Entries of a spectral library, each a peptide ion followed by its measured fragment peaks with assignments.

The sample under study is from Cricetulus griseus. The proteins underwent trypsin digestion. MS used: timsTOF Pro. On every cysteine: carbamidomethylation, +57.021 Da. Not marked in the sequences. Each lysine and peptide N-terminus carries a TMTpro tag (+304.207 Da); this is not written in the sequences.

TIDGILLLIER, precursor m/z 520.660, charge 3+
110.063(8.1)
143.103(9.6)
155.065(4.8)
158.094(32.9) <y1-NH3>
173.147(10.6)
175.121(42.1) <y1>
199.180(27.2)
209.122(7.5)
215.142(6.9)
223.166(8.1)
227.114(5.7)
229.180(6.7)
231.134(16.6)
253.244(59.4)
255.250(61.3)
257.255(84.7)
259.258(81.1)
263.276(98.6)
265.284(100.0)
275.143(4.7)
281.124(8.0)
287.133(5.6) <y2-NH3>
307.116(7.9)
317.173(4.9)
345.117(6.6)
400.220(5.6) <y3-NH3>
406.263(22.5) <b1>
417.240(13.2) <y3>
451.224(8.9)
491.345(5.5) <a2>
530.325(28.8) <y4>
575.351(5.0)
634.369(34.2) <b3>
643.415(52.6) <y5>
690.395(7.9)
691.393(90.4) <b4>
756.491(22.0) <y6>
775.469(6.5)
776.482(18.3) <a5>
804.475(9.3) <b5>
Est. probability: 99%

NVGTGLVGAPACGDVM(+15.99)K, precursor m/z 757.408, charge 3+
115.085(5.4)
116.015(4.5)
117.050(6.1)
141.101(31.2)
143.117(6.0)
169.095(8.1)
173.058(4.1)
173.144(8.2)
251.248(70.2)
253.242(67.3)
257.256(100.0)
261.270(87.2)
265.282(82.0)
267.290(87.6)
329.697(10.2)
336.196(4.2)
373.206(4.5)
419.258(6.0) <b1>
423.264(4.1)
451.321(15.9) <y1>
490.336(10.1) <a2>
507.317(4.5)
534.357(11.2) <y2-CH4SO>
567.309(4.6)
575.347(8.4) <b3>
597.370(4.0)
598.357(10.5) <y2>
676.394(17.6) <b4>
697.410(6.0)
733.416(73.8) <b5>
748.454(5.9) <y4-CH4SO>
818.502(6.0) <a6>
846.499(45.5) <b6>
869.467(6.0) <y5>
945.566(10.3) <b7>
965.508(4.6) <y6-CH4SO>
1002.570(11.7)
1073.518(3.9)
1073.630(19.0) <b9>
1512.928(38.0)
Est. probability: 99%